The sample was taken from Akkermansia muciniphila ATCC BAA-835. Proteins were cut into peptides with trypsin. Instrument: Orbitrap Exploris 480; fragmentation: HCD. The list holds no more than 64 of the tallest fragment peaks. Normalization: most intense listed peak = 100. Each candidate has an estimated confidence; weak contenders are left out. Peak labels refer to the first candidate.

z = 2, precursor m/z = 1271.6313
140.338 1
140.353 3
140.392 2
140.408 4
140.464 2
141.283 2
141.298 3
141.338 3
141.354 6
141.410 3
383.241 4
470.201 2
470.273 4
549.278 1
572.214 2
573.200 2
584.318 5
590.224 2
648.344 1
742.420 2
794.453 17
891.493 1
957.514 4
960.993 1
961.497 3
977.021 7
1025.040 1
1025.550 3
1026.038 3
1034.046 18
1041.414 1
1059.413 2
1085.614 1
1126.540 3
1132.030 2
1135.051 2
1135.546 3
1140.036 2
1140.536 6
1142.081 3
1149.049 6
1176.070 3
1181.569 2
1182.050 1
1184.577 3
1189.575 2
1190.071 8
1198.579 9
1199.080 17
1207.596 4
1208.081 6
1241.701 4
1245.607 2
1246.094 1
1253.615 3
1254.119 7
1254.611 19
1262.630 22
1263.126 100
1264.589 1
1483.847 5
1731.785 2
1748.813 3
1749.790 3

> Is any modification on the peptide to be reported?
No, none to report.

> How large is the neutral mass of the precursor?
2541.248 Da, obtained as 2 × (m/z − 1.00728).

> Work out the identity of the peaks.
y3 at 383.241 | internal-PWAD at 470.201 | y4 at 470.273 | internal-PINSH at 549.278 | b5-H2O at 572.214 | b5-NH3 at 573.200 | y5 at 584.318 | b5 at 590.224 | internal-PINSHV at 648.344 | y12++ at 742.420 | y7 at 794.453 | y8 at 957.514 | y16++ at 977.021 | y17-H2O++ at 1025.040 | y17++ at 1034.046 | b9-H2O at 1041.414 | b9 at 1059.413 | y9 at 1085.614 | b19-H2O++ at 1140.036 | b19-NH3++ at 1140.536 | y19++ at 1142.081 | b19++ at 1149.049 | b20-H2O++ at 1189.575 | b20-NH3++ at 1190.071 | b20++ at 1198.579 | y20-NH3++ at 1199.080 | y20++ at 1207.596 | y10 at 1241.701 | precursor-H2O++ at 1262.630 | precursor-NH3++ at 1263.126 | y12 at 1483.847 | b14-NH3 at 1731.785 | b14 at 1748.813

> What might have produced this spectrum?
QMTDNPWADIERKYPINSHVK, 0.99

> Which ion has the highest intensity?
m/z 1263.126 corresponds to precursor-NH3++, i.e. the whole peptide after loss of ammonia.